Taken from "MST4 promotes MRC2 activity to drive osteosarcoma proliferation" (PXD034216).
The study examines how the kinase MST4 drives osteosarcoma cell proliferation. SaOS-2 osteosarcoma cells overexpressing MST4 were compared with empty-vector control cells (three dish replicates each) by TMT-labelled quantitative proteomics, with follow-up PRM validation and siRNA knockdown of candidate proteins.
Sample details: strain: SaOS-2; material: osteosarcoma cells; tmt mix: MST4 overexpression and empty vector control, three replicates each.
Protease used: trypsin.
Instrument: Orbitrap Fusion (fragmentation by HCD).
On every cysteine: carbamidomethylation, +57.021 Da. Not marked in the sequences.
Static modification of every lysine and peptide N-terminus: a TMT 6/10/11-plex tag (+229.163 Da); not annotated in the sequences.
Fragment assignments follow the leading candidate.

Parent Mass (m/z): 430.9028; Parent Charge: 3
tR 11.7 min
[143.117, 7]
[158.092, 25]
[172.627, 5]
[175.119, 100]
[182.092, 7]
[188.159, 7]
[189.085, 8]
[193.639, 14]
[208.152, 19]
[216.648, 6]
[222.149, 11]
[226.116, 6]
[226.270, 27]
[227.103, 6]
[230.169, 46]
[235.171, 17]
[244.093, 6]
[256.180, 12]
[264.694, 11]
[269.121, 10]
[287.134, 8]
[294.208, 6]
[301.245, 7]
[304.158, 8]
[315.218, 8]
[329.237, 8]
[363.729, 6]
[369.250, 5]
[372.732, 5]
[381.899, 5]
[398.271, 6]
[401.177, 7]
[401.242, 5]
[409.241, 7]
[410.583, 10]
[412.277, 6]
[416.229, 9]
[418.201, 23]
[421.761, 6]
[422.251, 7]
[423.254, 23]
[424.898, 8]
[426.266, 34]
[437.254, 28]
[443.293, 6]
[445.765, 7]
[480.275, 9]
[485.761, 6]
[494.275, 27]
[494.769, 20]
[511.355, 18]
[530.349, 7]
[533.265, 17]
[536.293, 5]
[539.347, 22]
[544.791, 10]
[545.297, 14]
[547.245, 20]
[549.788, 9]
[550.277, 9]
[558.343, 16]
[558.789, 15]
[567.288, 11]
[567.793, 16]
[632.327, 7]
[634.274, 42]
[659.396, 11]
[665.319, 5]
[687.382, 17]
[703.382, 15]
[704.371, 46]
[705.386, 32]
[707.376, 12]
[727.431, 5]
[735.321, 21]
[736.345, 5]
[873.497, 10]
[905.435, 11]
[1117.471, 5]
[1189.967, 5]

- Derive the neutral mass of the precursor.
  Mass (neutral) 1289.687 Da, computed as (m/z − 1.00728) × 3.

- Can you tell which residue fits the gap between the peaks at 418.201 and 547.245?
  The two peaks differ by 129.044; this matches glutamate (E), residue mass 129.043.

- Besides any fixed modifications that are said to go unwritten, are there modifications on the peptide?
  No modification to report.

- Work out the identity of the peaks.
  175.12: y(1)+ +R, 304.16: y(2)+ +E, 418.20: y(3)+ +N, 547.25: y(4)+ +E, 634.27: y(5)+ +S, 735.32: y(6)+ +T, 905.44: y(8)+ +GI, 193.64: b(1)++ +R, 443.29: b(2)+ +G, 222.15: b(2)++, 372.73: b(5)++ +ITS, 873.50: b(6)+ +E, 437.25: b(6)++, 494.28: b(7)++ +N, 558.79: b(8)++ +E, 158.09: y(1)-NH3+, 287.13: y(2)-NH3+, 401.18: y(3)-NH3+, 426.27: b(2)-NH3+, 539.35: b(3)-NH3+, 727.43: b(5)-NH3+, 363.73: b(5)-H2O++, 485.76: b(7)-NH3++, 549.79: b(8)-H2O++, 550.28: b(8)-NH3++, 424.90: precursor-H2O+++, 189.09: TS internal, 244.09: EN internal, 230.17: cleaved tag

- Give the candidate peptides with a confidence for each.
  RGITSENER
Posterior probability: 0.99

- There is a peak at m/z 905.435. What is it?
  The signal at m/z 905.435 is annotated y(8)+: the last 8 residues (GITSENER), charge 1+.

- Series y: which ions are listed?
  y1, y2, y3, y4, y5, y6 and y8.

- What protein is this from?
  Wolframin (WFS1, O76024), residues 153 to 161.

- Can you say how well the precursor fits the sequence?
  The m/z calculates to 430.9036, so the error is -1.9 ppm.